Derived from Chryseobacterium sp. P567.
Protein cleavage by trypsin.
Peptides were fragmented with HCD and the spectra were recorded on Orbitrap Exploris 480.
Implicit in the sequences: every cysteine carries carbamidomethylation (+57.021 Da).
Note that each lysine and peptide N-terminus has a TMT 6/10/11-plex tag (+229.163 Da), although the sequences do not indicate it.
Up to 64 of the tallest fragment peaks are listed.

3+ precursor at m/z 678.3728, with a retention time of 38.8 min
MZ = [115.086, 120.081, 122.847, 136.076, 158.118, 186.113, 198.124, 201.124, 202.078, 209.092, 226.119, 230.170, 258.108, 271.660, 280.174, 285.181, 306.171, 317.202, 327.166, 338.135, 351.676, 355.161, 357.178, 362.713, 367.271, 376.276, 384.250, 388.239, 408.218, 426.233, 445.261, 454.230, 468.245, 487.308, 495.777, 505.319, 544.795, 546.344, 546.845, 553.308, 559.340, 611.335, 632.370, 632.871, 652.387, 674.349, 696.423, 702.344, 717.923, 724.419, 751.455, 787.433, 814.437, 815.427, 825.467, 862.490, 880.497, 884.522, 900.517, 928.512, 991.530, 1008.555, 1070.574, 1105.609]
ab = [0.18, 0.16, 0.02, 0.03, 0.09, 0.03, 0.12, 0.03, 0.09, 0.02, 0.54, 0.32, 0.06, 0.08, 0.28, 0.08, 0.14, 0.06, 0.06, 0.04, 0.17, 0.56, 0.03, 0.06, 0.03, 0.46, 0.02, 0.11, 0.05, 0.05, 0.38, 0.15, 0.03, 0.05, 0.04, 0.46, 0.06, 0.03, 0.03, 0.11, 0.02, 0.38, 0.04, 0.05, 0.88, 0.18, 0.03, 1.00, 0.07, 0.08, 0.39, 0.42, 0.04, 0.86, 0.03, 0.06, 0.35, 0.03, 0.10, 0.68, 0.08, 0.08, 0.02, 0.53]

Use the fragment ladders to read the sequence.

Precursor neutral mass is 2032.097 Da (m/z 678.3728, charge state 3+).

Start at 19.018 (water plus a proton) and follow the y series from the C-terminus:
y1 376.276: +357.258 = K(+229.16)
y2 505.319: +129.043 = E
y3 652.387: +147.068 = F
y4 751.455: +99.068 = V
y5 880.497: +129.042 = E
y6 1008.555: +128.058 = Q
y7 1105.609: +97.054 = P
MH+ exceeds the last y ion by 927.49, corresponding to a gap, not read here

Take a proton (1.007) as the start and read the b series from the N-terminus:
b1 317.202: +316.195 = S with the terminal +229.16
b2 388.239: +71.037 = A
b3 445.261: +57.022 = G
b5 702.344: +257.083 = a gap, perhaps C(+57.02) + P, or E + Q
b6 815.427: +113.083 = L/I
b7 928.512: +113.085 = L/I

So far the sequence reads SAG[257.083]LLPQEVFEK, with masses in place of the unread parts. Mass does not tell L from I, so L stands for either.

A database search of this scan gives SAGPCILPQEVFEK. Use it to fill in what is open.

- PC(cam): calculated 257.083, observed 257.083
Whole peptide: calculated 2032.107 Da, measured 2032.097.

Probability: 0.99
Peak identities:
F immonium	120.08
internal PQ-28	198.12
internal PQ	226.12
cleaved tag	230.17
internal QE	258.11
b1	317.20
internal PQE	355.16
internal QEV	357.18
y1	376.28
b2	388.24
b3	445.26
internal PQEV	454.23
internal LPQE	468.25
y2-18	487.31
y6-18^2	495.78
y2	505.32
y7-17^2	544.80
y7^2	553.31
y3	652.39
a5	674.35
b5	702.34
y4	751.46
a6	787.43
y12-18^2	814.44
b6	815.43
y5-18	862.49
y5	880.50
a7	900.52
b7	928.51
y6-17	991.53
y6	1008.56
y7	1105.61